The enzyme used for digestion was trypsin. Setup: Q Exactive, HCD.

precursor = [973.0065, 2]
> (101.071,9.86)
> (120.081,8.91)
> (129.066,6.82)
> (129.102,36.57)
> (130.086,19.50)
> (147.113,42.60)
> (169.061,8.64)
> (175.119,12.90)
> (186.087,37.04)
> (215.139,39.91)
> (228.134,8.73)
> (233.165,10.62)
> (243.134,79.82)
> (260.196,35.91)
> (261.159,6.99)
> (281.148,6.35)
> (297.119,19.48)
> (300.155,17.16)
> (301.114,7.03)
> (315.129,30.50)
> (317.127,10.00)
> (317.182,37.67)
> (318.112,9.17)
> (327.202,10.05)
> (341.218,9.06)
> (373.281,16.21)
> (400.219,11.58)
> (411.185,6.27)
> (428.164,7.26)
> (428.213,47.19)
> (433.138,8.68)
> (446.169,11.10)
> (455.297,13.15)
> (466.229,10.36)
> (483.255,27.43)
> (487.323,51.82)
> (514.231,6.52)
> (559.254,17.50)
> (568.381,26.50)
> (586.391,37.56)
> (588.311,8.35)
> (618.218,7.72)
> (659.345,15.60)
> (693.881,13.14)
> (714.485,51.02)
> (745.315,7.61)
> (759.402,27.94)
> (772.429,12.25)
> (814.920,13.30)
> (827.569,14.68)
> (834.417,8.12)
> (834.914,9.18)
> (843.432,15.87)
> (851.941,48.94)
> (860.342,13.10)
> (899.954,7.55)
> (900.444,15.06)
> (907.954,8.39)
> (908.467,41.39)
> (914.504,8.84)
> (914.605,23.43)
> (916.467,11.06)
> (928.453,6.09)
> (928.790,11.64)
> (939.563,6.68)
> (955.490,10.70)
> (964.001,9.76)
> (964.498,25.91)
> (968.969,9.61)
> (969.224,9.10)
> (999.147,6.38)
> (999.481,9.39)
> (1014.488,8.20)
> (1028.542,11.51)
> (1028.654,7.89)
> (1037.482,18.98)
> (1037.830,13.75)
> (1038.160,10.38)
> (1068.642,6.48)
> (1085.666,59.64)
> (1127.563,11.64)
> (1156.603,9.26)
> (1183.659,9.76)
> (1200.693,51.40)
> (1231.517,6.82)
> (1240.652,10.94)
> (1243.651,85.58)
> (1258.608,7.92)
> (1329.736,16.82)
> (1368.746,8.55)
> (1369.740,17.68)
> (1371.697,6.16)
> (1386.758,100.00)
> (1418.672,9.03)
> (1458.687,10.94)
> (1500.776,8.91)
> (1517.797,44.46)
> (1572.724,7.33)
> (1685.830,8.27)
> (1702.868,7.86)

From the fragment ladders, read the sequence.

The precursor, m/z 973.0065 with charge state 2+, has neutral mass 1943.998 Da.

y ions read from the C-terminal end; the starting point is water plus a proton (19.018):
y1 147.113: +128.095 = K
y2 260.196: +113.083 = L/I
y3 373.281: +113.085 = L/I
y4 487.323: +114.042 = N
y5 586.391: +99.068 = V
y6 714.485: +128.094 = K
y7 827.569: +113.084 = L/I
y8 914.605: +87.036 = S
y10 1085.666: +171.061 = a gap that fits G + N (order open)
y11 1200.693: +115.027 = D
y12 1329.736: +129.043 = E
y13 1386.758: +57.022 = G
y14 1517.797: +131.039 = M
y16 1702.868: +185.071 = a gap that fits A + N, or G + Q (order open)
Delta mass, final y ion to intact peptide (MH+): 242.14 = a gap that fits E + L/I, or K + N (order open)

b series read N-terminus first; origin at a proton (1.007):
b2 243.134: +242.127 = a gap that fits E + L/I, or K + N (order open)
b3 300.155: +57.021 = G
b4 428.213: +128.058 = Q
b5 559.254: +131.041 = M
b ion 745.315: +186.061 = a gap that fits W, or A + D, or E + G (order open)
b ion 860.342: +115.027 = D
b ion 1231.517: +371.175 = an unassigned stretch
b ion 1458.687: +227.170 = a gap that fits K + V (order open)
b ion 1572.724: +114.037 = N
The gap from the last b ion to the whole peptide (MH+, less water) is 354.27, which corresponds to an unassigned stretch

Putting the steps together: [gap 242.127]GQMGED[gap 171.061]SLKVNLLK. This is not a full sequence. Leu and Ile weigh the same, so both are written L.

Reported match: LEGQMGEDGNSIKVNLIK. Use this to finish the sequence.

242.127 = LE (calculated 242.127)
171.061 = GN (calculated 171.064)
Peptide mass: 1943.999 Da (calculated).

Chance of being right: 0.99
Peak labels:
* 101.071 = Q immonium
* 129.102 = y1-H2O
* 130.086 = y1-NH3
* 147.113 = y1
* 186.087 = int. GQ
* 215.139 = a2
* 228.134 = int. NL
* 243.134 = b2
* 260.196 = y2
* 297.119 = int. EGQ-H2O
* 300.155 = b3
* 315.129 = int. EGQ
* 317.127 = int. GQM
* 318.112 = int. MGE
* 327.202 = int. VNL
* 341.218 = int. NLI
* 373.281 = y3
* 400.219 = a4
* 411.185 = b4-NH3
* 428.213 = b4
* 433.138 = int. MGED
* 446.169 = int. EGQM
* 455.297 = int. IKVN
* 487.323 = y4
* 559.254 = b5
* 586.391 = y5
* 693.881 = y13²⁺
* 714.485 = y6
* 745.315 = b7
* 759.402 = y14²⁺
* 814.920 = y15-NH3²⁺
* 827.569 = y7
* 843.432 = y16-NH3²⁺
* 851.941 = y16²⁺
* 860.342 = b8
* 899.954 = b17²⁺
* 907.954 = y17-NH3²⁺
* 914.605 = y8
* 916.467 = y17²⁺
* 964.001 = precursor-H2O²⁺
* 964.498 = precursor-NH3²⁺
* 1068.642 = y10-NH3
* 1085.666 = y10
* 1183.659 = y11-NH3
* 1200.693 = y11
* 1231.517 = b12
* 1329.736 = y12
* 1368.746 = y13-H2O
* 1369.740 = y13-NH3
* 1386.758 = y13
* 1458.687 = b14
* 1500.776 = y14-NH3
* 1517.797 = y14
* 1572.724 = b15
* 1702.868 = y16